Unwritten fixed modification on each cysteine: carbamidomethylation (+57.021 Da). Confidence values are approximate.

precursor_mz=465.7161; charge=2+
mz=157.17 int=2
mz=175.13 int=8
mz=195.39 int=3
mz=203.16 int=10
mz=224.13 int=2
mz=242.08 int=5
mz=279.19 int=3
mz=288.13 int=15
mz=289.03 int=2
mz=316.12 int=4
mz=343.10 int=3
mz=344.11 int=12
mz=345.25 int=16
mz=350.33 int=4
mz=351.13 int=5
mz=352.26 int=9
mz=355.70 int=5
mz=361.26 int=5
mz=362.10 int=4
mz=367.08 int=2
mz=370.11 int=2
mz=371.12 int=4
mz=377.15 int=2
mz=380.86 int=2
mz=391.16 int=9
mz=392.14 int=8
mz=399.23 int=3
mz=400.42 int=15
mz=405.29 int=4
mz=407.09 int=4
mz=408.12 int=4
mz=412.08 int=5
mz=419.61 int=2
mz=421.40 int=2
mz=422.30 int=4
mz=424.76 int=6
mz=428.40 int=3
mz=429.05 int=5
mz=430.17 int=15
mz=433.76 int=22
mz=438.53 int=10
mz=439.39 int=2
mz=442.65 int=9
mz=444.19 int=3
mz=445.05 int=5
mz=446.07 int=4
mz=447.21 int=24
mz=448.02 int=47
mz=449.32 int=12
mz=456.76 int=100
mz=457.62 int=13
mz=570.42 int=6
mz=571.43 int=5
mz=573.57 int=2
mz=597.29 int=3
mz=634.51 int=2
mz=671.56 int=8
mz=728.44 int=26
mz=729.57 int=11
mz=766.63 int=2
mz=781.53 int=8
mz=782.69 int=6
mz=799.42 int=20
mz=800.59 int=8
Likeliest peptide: DSGTKYM[Oxidation]I
Reliability: almost certain, 99%
Theoretical neutral mass: 929.4164 Da
Cleavages seen: 5 of 7
Assigned peaks: 456.76: precursor-H2O²⁺; 728.44: y(6); 799.42: b(7); 400.42: b(7)²⁺; 729.57: y(6) M+1; 203.16: b(2); 671.56: y(5); 175.13: a(2); 800.59: b(7) M+1; 570.42: y(4); 361.26: b(4); 242.08: b(3)-H2O; 279.19: y(2)

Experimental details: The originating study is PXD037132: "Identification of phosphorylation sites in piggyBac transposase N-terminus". Species of origin: Homo sapiens. The study examines the nonconserved N-terminus of the piggyBac transposase and its predicted casein kinase phosphorylation sites in relation to transposition. Purified full-length transposase was analysed by LC-MS/MS to identify phosphorylation sites. Experimental condition: material: purified piggyBac transposase (excised gel band); extract: in-gel AspN digest. MS instrument: LTQ Orbitrap Velos. Fragment masses are of low resolution, good to about 0.5 m/z.